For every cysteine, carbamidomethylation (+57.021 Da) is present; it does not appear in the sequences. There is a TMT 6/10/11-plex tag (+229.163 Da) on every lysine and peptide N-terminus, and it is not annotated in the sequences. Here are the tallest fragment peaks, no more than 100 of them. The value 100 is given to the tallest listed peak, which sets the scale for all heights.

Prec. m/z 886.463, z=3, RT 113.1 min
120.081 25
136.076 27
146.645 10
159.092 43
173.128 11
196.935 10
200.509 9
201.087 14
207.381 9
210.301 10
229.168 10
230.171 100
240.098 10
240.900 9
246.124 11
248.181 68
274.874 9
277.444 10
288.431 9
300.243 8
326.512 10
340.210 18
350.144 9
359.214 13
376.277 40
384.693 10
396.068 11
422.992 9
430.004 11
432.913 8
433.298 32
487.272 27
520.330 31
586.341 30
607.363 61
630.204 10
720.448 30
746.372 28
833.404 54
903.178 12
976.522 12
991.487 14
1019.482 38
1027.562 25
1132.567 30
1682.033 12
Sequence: EQVCSWLAEQGLGSYLSSGK
Reliability: secure, 99%
Mods: only the fixed ones | Chemical formula: C111[13C]8H187N27[15N]2O37S | Monoisotopic mass: 2656.3572 Da | Share of listed intensity explained: 64% | Bonds covered: 13 of 19 | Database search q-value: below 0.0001 | Protein match: Liprin-beta-1 (Ppfibp1, Q8C8U0) | Location: 609-628 | Species: Mus musculus | Measured neutral mass: 2656.367 Da
Ion assignments:
ion	m/z
tag ion	230.171
y4	607.363
b5	833.404
imm. W	159.092
y1	376.277
b6	1019.482
y2	433.298
y3	520.330
y5	720.448
b7	1132.567
b3	586.341
b4	746.372
b2	487.272
imm. Y	136.076
y8	1027.562
a6	991.487
int. AE	201.087
b1	359.214

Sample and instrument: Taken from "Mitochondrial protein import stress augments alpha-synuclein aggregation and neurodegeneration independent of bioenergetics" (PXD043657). The sample was prepared from Mus musculus. The sample: material: spinal cord, Triton X-100 insoluble fraction; extract: 0.5% Triton X-100 insoluble fraction. Proteolytic enzyme: trypsin. Analysis was carried out on Orbitrap Fusion Lumos.